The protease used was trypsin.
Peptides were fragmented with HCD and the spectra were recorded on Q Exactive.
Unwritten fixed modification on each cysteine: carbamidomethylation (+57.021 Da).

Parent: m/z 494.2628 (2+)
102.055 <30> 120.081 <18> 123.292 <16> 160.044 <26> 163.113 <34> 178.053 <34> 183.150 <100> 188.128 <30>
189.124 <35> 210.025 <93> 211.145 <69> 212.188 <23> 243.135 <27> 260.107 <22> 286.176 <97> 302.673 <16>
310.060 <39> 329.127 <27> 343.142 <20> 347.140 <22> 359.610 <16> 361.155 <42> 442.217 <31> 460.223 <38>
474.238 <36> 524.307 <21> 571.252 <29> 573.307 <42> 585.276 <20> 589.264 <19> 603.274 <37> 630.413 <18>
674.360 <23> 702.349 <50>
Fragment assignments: 189.124: y2 +LG, 286.176: y3 +P, 260.107: b2 +VC, 347.140: b3 +S, 460.223: b4 +L, 573.307: b5 +L, 702.349: b6 +E, 329.127: b3-H2O, 442.217: b4-H2O, 674.360: a6, 343.142: internal-CSL-H2O, 361.155: internal-CSL, 474.238: internal-CSLL, 102.055: immonium E
Possible peptides:
1. VCSLLEPLG: 99%
Modified residues: only the fixed ones
Intensity explained: 43%
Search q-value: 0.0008
Precursor neutral mass: 986.511 Da
Specificity: one end was not made by the enzyme
Residues whose order the peaks leave open: V1-C2, L8-G9